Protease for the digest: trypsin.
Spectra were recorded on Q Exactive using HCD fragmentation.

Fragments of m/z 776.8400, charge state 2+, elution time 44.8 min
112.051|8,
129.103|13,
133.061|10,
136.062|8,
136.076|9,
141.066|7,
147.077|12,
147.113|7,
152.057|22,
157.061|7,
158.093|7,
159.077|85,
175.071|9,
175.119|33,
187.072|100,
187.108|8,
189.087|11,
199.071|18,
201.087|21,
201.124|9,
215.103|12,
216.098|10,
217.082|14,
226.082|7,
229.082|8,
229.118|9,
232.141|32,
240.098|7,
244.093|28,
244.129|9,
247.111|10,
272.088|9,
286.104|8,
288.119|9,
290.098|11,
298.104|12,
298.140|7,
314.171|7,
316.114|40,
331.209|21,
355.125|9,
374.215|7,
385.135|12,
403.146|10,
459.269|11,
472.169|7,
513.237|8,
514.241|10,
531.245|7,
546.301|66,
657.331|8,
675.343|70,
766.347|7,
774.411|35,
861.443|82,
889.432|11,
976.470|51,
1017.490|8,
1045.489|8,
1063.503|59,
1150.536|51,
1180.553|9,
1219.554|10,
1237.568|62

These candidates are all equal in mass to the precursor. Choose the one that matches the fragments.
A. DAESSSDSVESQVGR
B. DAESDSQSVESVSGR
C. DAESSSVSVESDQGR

Answer: A (DAESSSDSVESQVGR).

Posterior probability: 99%
Ions assigned:
147.08: internal SS-CO
157.06: internal SS-H2O
158.09: y1-NH3
159.08: a2
175.07: internal SS
175.12: y1
187.07: b2
187.11: internal SV
189.09: internal ES-CO
199.07: internal ES-H2O
201.09: internal AE
201.12: internal VE-CO
216.10: internal SQ
217.08: internal ES
229.12: internal VE
232.14: y2
272.09: internal SSD-H2O
288.12: a3
290.10: internal SSD
298.10: b3-H2O
316.11: b3
331.21: y3
385.14: b4-H2O
403.15: b4
459.27: y4
472.17: b5-H2O
546.30: y5
657.33: y6-H2O
675.34: y6
774.41: y7
861.44: y8
976.47: y9
1045.49: y10-H2O
1063.50: y10
1150.54: y11
1219.55: y12-H2O
1237.57: y12